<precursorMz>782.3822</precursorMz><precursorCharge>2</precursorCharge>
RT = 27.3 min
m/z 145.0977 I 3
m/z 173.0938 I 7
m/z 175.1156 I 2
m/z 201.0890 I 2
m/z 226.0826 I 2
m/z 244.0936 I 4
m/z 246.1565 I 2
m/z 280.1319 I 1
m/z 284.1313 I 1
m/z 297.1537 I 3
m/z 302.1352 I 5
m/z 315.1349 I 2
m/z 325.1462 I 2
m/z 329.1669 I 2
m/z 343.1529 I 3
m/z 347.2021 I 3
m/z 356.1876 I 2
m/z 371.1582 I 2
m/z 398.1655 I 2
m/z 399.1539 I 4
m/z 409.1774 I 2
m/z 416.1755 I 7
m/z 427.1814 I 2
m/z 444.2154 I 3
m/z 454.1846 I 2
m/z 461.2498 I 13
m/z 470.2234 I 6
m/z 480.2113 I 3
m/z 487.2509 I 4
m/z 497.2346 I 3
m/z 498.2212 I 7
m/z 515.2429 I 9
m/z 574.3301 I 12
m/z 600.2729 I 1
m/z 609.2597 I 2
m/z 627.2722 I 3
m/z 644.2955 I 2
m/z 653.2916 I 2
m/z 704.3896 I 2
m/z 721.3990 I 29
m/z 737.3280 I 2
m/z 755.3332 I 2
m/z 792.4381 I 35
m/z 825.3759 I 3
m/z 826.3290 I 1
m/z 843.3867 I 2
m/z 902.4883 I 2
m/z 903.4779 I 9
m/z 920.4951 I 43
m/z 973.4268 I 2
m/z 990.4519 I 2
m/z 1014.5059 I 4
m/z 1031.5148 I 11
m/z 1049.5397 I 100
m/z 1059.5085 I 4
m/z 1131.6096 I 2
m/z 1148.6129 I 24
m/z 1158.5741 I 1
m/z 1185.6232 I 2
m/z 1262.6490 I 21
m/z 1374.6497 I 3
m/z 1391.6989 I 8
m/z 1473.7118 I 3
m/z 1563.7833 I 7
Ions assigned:
175.1156	y1 +R
246.1565	y2 +A
347.2021	y3 +T
461.2498	y4 +N
574.3301	y5 +I
721.3990	y6 +F
792.4381	y7 +A
920.4951	y8 +Q
1049.5397	y9 +E
1148.6129	y10 +V
1262.6490	y11 +N
1391.6989	y12 +E
173.0938	b2 +TA
302.1352	b3 +E
416.1755	b4 +N
515.2429	b5 +V
644.2955	b6 +E
843.3867	b8 +QA
990.4519	b9 +F
444.2154	y4-NH3
902.4883	y8-H2O
903.4779	y8-NH3
1031.5148	y9-H2O
1374.6497	y12-NH3
398.1655	b4-H2O
399.1539	b4-NH3
497.2346	b5-H2O
498.2212	b5-NH3
627.2722	b6-NH3
755.3332	b7-NH3
825.3759	b8-H2O
973.4268	b9-NH3
145.0977	a2
487.2509	a5
1563.7833	precursor
201.0890	int AE
226.0826	int EN-H2O
244.0936	int EN
315.1349	int AEN
Suggested sequence: TAENVEQAFINTAR (confident)
PTMs: none | Formula: C66H106N20O24 | Monoisotopic mass: 1562.7689 Da | Error: -12.2 ppm | Intensity explained: 88% | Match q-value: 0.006 | Precursor neutral mass: 1562.750 Da | Stretches of unproven order: T1-A2

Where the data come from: Experimental condition: organism: Acanthamoeba castellanii; material: trophozoite cells; method: SDS-PAGE gel bands, nanoESI LC-MS/MS. The digesting enzyme was trypsin.